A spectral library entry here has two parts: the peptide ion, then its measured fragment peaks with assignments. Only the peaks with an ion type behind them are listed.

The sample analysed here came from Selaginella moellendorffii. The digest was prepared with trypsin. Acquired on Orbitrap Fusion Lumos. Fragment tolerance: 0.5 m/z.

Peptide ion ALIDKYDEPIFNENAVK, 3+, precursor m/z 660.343
```
516.57[90] "y9++"
560.54[11] "y5+"
580.06[44] "b10++"
674.58[31] "y6+"
710.76[14] "b12++"
821.59[66] "y7+"
822.54[34] "y7+ isotope"
898.30[100] "y15++"
917.41[42] "b16++"
948.74[38] "b8+"
949.76[24] "b8+ isotope"
1158.86[26] "b10+"
1159.96[12] "b10+ isotope"
```
Match confidence: 99%

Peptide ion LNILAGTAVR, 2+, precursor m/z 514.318
```
228.22[21] "b2+"
341.31[31] "b3+"
345.33[6] "y3+"
400.96[6] "y8++"
426.48[7] "a4+"
437.37[7] "b4-NH3+"
446.41[8] "y4+"
454.44[29] "b4+"
455.48[6] "b4+ isotope"
503.42[86] "y5+"
505.65[100] "parent-H2O++"
525.52[20] "b5+"
526.55[5] "b5+ isotope"
574.48[78] "y6+"
575.48[24] "y6+ isotope"
582.63[7] "b6+"
687.57[79] "y7+"
688.57[27] "y7+ isotope"
800.68[35] "y8+"
801.66[17] "y8+ isotope"
```
Match confidence: 99%

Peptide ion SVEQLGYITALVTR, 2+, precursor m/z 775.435
```
375.36[10] "y3+"
488.49[19] "y4+"
542.51[19] "y5-NH3+"
557.44[21] "b5+"
559.49[20] "y5+"
614.46[10] "b6+"
660.62[38] "y6+"
661.61[11] "y6+ isotope"
890.68[25] "b8+"
936.78[27] "y8+"
937.77[10] "y8+ isotope"
991.79[12] "b9+"
993.81[100] "y9+"
994.78[38] "y9+ isotope"
1062.81[15] "b10+"
1106.96[17] "y10+"
1175.90[15] "b11+"
1234.98[10] "y11+"
```
Match confidence: 99%

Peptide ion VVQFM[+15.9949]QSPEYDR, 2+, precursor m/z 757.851
```
621.49[25] "b5+"
679.51[65] "y5+"
680.42[12] "y5+ isotope"
708.64[24] "y11++"
749.10[100] "parent-H2O++"
766.59[19] "y6+"
836.57[39] "b7+"
877.51[28] "y7-NH3+"
894.56[38] "y7+"
895.58[15] "y7+ isotope"
1041.72[29] "y8+"
1188.68[43] "y9+"
1189.80[17] "y9+ isotope"
1225.86[13] "b10+"
```
Match confidence: 99%